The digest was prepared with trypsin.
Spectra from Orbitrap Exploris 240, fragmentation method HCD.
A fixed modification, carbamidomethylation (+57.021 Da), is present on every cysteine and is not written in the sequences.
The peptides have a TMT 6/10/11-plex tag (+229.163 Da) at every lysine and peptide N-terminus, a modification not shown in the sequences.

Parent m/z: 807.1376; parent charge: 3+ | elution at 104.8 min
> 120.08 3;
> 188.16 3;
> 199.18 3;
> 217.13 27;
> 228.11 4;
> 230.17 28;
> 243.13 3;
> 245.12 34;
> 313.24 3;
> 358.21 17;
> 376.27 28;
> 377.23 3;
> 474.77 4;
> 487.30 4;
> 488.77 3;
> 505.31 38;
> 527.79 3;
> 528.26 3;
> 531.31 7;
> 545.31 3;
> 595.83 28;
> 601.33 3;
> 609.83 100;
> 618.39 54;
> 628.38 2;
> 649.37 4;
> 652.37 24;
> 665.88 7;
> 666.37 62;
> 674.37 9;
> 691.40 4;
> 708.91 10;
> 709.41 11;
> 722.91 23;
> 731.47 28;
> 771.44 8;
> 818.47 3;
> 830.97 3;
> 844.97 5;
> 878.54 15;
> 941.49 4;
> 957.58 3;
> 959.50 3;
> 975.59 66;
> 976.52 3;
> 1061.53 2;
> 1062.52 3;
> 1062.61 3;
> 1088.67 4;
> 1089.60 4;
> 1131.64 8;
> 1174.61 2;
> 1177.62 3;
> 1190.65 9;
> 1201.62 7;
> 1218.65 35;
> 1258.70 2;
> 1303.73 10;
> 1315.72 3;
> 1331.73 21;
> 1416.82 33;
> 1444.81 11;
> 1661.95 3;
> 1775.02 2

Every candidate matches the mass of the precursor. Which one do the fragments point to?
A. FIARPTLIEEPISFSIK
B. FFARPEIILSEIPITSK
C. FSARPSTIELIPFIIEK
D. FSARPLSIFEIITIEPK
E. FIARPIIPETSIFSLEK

C (FSARPSTIELIPFIIEK). The b and y ions that match come to 2 for A, 2 for B, 19 for C, 3 for D and 4 for E.

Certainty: confident
Labelled peaks: y1 +K = 376.27, y2 +E = 505.31, y3 +I = 618.39, y4 +I = 731.47, y5 +F = 878.54, y6 +P = 975.59, y7 +I = 1088.67, b1 +F = 377.23, b4 +SAR = 691.40, b7 +PST = 976.52, b7^2 = 488.77, b8 +I = 1089.60, b8^2 = 545.31, b9 +E = 1218.65, b9^2 = 609.83, b10 +L = 1331.73, b10^2 = 666.37, b11 +I = 1444.81, b11^2 = 722.91, b12^2 +P = 771.44, b13^2 +F = 844.97, y2-H2O = 487.30, y6-H2O = 957.58, b4-NH3 = 674.37, b7-NH3 = 959.50, b9-NH3 = 1201.62, a9 = 1190.65, a10 = 1303.73, a11 = 1416.82, int(PF-CO) = 217.13, int(IE) = 243.13, int(PF) = 245.12, int(IPF) = 358.21, int(PSTIE) = 528.26, imm. F = 120.08, intact tag = 230.17